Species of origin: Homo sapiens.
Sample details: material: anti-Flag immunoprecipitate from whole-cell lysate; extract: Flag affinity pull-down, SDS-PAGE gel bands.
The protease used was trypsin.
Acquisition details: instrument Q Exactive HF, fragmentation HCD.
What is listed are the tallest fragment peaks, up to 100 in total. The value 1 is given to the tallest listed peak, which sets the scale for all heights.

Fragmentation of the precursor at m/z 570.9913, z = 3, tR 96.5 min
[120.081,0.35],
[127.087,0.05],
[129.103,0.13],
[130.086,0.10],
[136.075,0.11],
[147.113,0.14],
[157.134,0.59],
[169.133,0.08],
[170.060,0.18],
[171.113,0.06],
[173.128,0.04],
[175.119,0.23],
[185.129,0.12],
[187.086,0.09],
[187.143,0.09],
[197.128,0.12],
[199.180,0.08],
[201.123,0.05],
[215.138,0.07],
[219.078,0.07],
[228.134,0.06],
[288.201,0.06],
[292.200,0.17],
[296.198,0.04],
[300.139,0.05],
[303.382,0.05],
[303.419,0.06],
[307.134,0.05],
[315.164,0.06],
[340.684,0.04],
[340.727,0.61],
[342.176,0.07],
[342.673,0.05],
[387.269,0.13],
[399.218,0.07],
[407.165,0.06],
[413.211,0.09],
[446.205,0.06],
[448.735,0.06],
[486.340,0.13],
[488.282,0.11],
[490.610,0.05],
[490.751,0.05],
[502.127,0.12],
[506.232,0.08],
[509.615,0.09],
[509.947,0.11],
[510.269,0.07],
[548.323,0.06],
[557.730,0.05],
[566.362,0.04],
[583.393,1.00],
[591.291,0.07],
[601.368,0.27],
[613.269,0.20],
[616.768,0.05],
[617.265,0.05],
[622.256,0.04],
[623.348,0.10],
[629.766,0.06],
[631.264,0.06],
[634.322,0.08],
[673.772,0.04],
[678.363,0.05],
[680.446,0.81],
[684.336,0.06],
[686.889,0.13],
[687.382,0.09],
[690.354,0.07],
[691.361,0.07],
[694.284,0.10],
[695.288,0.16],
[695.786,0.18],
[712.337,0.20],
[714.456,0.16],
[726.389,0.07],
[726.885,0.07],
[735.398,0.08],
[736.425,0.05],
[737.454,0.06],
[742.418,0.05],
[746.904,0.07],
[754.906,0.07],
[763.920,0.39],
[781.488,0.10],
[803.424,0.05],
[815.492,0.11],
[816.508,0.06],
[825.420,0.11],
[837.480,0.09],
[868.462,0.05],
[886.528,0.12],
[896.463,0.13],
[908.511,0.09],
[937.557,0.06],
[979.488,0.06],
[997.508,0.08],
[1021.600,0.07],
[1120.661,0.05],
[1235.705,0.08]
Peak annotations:
ion	m/z
y1	147.113
y4	488.282
y5	601.368
y6	714.456
y7	815.492
y8	886.528
y11	1235.705
y12 2+	686.889
y13 2+	735.398
y13 3+	490.610
y14 2+	763.920
y14 3+	509.615
b2	185.129
b6	613.269
b6 2+	307.134
b7	712.337
b8	825.420
b8 2+	413.211
b9	896.463
b9 2+	448.735
b10	997.508
b14 2+	726.389
y1-H2O	129.103
y1-NH3	130.086
y12-NH3 2+	678.363
y13-NH3 2+	726.885
y14-H2O 2+	754.906
b10-H2O	979.488
a2	157.134
a9	868.462
int(LNN)	342.176
y14 3+ iso1	509.947
Top candidate: AIGPHDVLATLLNNLK + a sodium ion in place of a proton (+21.982 Da) (site open)
Reliability: 90%
Taxon: Homo sapiens
Measured neutral mass: 1709.952 Da